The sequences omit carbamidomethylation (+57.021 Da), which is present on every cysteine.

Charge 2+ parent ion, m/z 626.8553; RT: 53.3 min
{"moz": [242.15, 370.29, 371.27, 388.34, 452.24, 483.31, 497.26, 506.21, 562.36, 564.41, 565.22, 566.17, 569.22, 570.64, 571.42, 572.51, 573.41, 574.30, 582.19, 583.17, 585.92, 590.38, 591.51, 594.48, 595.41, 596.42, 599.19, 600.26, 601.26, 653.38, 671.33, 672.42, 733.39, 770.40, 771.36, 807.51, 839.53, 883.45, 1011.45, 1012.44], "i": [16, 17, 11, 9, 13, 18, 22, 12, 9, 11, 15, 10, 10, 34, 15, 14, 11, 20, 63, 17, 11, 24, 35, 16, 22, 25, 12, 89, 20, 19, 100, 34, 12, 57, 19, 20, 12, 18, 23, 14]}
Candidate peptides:
1. LQQLVAPDNVR, confident
Modified residues: none
Molecular formula: C54H93N17O17
Precursor mass error: +2.0 ppm
Matched intensity: 66%
Cleavages seen: 7 of 10
From protein: Serine protease inhibitor 27A (Spn27A, Q9V3N1)
Location: 213-223
Taxon: Drosophila melanogaster
Observed mass: 1251.696 Da
Ions assigned:
242.15	b2
370.29	b3
388.34	y3
483.31	b4
506.21	y9++
564.41	b5-H2O
565.22	b5-NH3
570.64	y10++
582.19	b5
583.17	b5 13C
600.26	y5
601.26	y5 13C
653.38	b6
671.33	y6
672.42	y6 13C
733.39	b7-NH3
770.40	y7
771.36	y7 13C
883.45	y8
1011.45	y9
1012.44	y9 13C

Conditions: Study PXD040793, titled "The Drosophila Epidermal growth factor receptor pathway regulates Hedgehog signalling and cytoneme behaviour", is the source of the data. The sample was sourced from Drosophila melanogaster. Conditions of this sample: material: whole larvae; genotype: act-Gal4, Gal80ts > UAS-Ihog-RFP; treatment: RFP-Trap pull-down of Ihog-RFP; time: 18 h transgene expression; extract: RFP-Trap immunoprecipitate. The enzyme used for digestion was trypsin. The fragmentation method was CID, and the measurements were made on LTQ Orbitrap Velos. Fragment m/z values are accurate only to about 0.5.